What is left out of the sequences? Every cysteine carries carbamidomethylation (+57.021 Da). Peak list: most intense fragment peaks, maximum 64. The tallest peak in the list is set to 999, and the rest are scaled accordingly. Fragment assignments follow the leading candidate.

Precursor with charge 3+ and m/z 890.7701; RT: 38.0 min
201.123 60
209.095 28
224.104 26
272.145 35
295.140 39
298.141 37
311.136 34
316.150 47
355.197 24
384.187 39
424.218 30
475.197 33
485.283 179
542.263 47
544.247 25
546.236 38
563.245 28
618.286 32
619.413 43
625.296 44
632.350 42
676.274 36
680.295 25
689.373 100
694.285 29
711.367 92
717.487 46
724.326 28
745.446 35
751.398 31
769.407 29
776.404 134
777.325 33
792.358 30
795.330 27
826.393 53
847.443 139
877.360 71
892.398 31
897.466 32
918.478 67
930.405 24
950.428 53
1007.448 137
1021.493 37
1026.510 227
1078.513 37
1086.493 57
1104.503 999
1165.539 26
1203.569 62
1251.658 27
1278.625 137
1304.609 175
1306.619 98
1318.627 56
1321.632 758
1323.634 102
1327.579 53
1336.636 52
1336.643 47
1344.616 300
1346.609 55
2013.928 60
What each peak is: 1104.503 -> y10, 1026.510 -> b9, 1007.448 -> y9, 711.367 -> internal PEKVQE, 1203.569 -> y11, 201.123 -> b2, 1086.493 -> y10-H2O, 950.428 -> y8, 1336.636 -> b13-H2O, 316.150 -> b3, 542.263 -> y4, 298.141 -> b3-H2O, 897.466 -> b8, 751.398 -> b7-H2O, 792.358 -> y6, 769.407 -> b7, 563.245 -> internal PGGTSY, 544.247 -> y10-NH3(2+), 355.197 -> internal PEK
Putative IDs:
* VTDPEKVQEPGSSLVPGGTSYMTYK	probable, 90%
Calculated mass: 2669.2894 Da
Precursor error: -0.4 ppm
Explained intensity: 37%
From protein: PX domain-containing protein (LOC112278898, A0A2K1L4A0)
Location: 136-160
Neutral mass: 2669.288 Da

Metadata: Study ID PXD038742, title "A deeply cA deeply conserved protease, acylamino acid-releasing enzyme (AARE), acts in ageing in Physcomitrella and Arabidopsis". Recorded for this sample: organism: Physcomitrella patens. Peptides were generated by digestion with trypsin. Run on Q Exactive.